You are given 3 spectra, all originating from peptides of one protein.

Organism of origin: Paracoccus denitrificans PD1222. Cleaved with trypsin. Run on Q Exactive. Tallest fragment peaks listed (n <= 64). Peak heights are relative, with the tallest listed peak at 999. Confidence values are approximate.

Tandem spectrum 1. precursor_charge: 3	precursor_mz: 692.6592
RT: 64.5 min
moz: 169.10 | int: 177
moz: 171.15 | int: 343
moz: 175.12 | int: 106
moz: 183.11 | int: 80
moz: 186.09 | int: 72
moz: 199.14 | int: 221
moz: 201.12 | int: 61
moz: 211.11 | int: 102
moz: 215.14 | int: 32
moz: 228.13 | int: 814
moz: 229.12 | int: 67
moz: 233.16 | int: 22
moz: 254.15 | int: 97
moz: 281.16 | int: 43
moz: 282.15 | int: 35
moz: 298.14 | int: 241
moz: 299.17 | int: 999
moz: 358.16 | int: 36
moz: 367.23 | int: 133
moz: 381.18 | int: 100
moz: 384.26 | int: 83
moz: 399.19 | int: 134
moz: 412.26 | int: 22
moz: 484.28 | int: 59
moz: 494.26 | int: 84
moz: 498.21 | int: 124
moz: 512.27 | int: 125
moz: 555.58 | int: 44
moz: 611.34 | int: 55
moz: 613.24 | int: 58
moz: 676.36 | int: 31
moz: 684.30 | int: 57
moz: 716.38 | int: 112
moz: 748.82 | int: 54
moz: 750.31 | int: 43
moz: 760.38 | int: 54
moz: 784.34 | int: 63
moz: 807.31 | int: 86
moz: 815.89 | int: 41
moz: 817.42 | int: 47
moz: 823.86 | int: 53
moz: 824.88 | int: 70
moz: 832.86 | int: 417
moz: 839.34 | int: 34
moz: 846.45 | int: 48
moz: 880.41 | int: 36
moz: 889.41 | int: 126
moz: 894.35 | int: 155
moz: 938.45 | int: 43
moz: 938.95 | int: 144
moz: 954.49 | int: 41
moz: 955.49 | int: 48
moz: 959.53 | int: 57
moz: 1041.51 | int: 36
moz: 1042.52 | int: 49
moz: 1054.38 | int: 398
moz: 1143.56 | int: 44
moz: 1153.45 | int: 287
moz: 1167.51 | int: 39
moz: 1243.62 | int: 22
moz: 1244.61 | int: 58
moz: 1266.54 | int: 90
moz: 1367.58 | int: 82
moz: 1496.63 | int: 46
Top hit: LNALPAETLVC[Carbamidomethyl]SGHDYC[Carbamidomethyl]R [almost certain, 99%]
Ions assigned:
| m/z | ion |
|---|---|
| 169.10 | internal PA |
| 175.12 | y1+ |
| 186.09 | internal NA |
| 211.11 | b2-NH3+ |
| 215.14 | internal TL |
| 228.13 | b2+ |
| 281.16 | b3-H2O+ |
| 282.15 | b3-NH3+ |
| 298.14 | internal PAE |
| 299.17 | b3+ |
| 384.26 | a4+ |
| 399.19 | internal PAET |
| 412.26 | b4+ |
| 498.21 | y3+ |
| 512.27 | internal PAETL |
| 611.34 | internal PAETLV |
| 613.24 | y4+ |
| 684.30 | y11++ |
| 748.82 | y12++ |
| 750.31 | y5+ |
| 784.34 | y13++ |
| 807.31 | y6+ |
| 823.86 | y14-H2O++ |
| 832.86 | y14++ |
| 889.41 | y15++ |
| 894.35 | y7+ |
| 1054.38 | y8+ |
| 1153.45 | y9+ |
| 1266.54 | y10+ |
| 1367.58 | y11+ |
| 1496.63 | y12+ |
Looks chimeric with: VVVEEFQTTSHTPEALMR, 3+, precursor 692.01. Ions: b2+ 199.14, y6+ 716.38, y7+ 817.42, y8+ 954.49, y9+ 1041.51, y11+ 1243.62

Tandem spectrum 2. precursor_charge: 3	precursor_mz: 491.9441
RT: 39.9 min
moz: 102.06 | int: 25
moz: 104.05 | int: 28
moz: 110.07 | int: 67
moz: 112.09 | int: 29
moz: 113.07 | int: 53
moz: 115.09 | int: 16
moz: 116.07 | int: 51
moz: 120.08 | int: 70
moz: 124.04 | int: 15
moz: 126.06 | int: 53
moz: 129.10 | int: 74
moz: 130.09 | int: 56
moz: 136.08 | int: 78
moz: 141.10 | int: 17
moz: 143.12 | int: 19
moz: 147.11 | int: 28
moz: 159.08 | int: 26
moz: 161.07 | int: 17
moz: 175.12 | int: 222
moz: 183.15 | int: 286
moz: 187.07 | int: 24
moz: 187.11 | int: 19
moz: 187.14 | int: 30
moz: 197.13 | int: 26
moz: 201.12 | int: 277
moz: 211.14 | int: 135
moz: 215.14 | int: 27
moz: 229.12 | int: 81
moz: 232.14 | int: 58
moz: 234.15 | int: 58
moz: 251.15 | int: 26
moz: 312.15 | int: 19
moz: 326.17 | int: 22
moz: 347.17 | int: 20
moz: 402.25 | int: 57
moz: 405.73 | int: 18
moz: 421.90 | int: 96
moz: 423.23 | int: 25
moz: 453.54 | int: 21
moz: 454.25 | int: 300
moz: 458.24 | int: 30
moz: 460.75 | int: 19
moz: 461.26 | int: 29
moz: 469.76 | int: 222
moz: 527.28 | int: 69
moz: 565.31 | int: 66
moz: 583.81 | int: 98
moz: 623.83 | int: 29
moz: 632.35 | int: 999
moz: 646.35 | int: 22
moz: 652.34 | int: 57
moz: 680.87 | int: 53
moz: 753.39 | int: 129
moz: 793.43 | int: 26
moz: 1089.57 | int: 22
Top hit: LPPLDQPVRPGER [almost certain, 99%]
Ions assigned:
| m/z | ion |
|---|---|
| 102.06 | imm(E) |
| 112.09 | imm(R-NH3) |
| 159.08 | internal GE-CO |
| 175.12 | y1+ |
| 183.15 | a2+ |
| 187.07 | internal GE |
| 197.13 | internal PV |
| 201.12 | internal LD-CO |
| 211.14 | b2+ |
| 229.12 | internal LD |
| 326.17 | internal PLD |
| 405.73 | y7++ |
| 421.90 | y11+++ |
| 423.23 | internal PPLD |
| 454.25 | y12+++ |
| 458.24 | y4+ |
| 460.75 | y8-H2O++ |
| 469.76 | y8++ |
| 527.28 | y9++ |
| 583.81 | y10++ |
| 623.83 | y11-NH3++ |
| 632.35 | y11++ |
| 646.35 | b6-H2O+ |
| 680.87 | y12++ |
| 793.43 | y7-NH3+ |

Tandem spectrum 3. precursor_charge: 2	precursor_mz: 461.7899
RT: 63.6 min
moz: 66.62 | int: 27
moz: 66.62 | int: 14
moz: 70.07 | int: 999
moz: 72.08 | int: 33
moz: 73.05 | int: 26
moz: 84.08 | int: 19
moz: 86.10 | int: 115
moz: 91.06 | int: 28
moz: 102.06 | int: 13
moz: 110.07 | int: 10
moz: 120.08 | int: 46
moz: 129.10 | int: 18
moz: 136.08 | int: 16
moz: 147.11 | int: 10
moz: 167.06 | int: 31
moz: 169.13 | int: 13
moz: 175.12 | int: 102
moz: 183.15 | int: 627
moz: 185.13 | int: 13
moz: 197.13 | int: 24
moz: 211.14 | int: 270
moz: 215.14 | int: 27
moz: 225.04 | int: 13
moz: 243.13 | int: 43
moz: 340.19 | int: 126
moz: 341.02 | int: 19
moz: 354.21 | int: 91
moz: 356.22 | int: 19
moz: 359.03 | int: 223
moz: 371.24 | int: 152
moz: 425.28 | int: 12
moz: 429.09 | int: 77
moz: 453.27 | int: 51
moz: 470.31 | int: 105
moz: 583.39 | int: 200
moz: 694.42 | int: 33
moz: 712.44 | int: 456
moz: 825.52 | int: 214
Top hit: PLELVPVR [almost certain, 99%]
Ions assigned:
| m/z | ion |
|---|---|
| 70.07 | imm(P) |
| 72.08 | imm(V) |
| 86.10 | imm(L/I) |
| 102.06 | imm(E) |
| 169.13 | internal VP-CO |
| 175.12 | y1+ |
| 183.15 | a2+ |
| 197.13 | internal VP |
| 211.14 | b2+ |
| 215.14 | internal LE-CO |
| 243.13 | internal LE |
| 340.19 | b3+ |
| 354.21 | y3-NH3+ |
| 356.22 | internal LEL |
| 371.24 | y3+ |
| 425.28 | a4+ |
| 453.27 | b4+ |
| 470.31 | y4+ |
| 583.39 | y5+ |
| 694.42 | y6-H2O+ |
| 712.44 | y6+ |
| 825.52 | y7+ |

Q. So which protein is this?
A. Hydroxyacylglutathione hydrolase (gloB, A1B8N5).

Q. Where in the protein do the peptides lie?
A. PLELVPVR (2-9), LPPLDQPVRPGER (84-96), LNALPAETLVCSGHDYCR (156-173).

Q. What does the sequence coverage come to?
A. covered=39; length=248 residues; coverage=16%